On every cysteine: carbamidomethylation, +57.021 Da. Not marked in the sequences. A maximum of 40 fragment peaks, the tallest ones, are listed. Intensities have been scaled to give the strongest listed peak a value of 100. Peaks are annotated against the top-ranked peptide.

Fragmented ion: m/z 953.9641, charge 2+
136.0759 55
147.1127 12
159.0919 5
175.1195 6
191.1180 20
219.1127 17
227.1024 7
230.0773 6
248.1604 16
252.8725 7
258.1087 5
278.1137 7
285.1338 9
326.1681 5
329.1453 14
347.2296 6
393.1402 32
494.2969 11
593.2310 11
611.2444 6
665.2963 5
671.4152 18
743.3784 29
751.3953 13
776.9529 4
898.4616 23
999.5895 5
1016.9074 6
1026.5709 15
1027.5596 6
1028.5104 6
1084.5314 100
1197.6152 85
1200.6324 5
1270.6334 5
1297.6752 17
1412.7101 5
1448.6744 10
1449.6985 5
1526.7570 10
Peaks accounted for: {"y1 +K": 147.1127, "y2 +T": 248.1604, "y3 +V": 347.2296, "y4 +F": 494.2969, "y6 +QE": 751.3953, "y7 +F": 898.4616, "y9 +GE": 1084.5314, "y10 +L": 1197.6152, "b2 +AF": 219.1127, "b5 +YND": 611.2444, "b5-H2O": 593.2310, "a2": 191.1180, "ND internal": 230.0773, "QE internal": 258.1087, "YN internal": 278.1137, "NDV internal": 329.1453, "YND internal": 393.1402, "Imm-Y": 136.0759}
Best match: AFYNDVLGEFQEFVTK
P(correct): 0.99
PTMs: none; Chemical formula: C90H127N19O27; Mass error: -0.6 ppm; Intensity explained: 70%; Bonds covered: 10 of 15; From protein: Ornithine aminotransferase (NEMVEDRAFT_v1g159041, A7RIC3); Location: 105-120; Species: Nematostella vectensis; Precursor neutral mass: 1905.914 Da; Order not shown by the fragments: A1-F2, Y3-D5, G8-E9, Q11-E12

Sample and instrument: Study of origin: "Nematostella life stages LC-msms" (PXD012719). Sample origin: Nematostella vectensis. Digest: trypsin. MS/MS acquired on Q Exactive. Processing: isotope clusters collapsed and converted to charge 1; other peaks left as measured.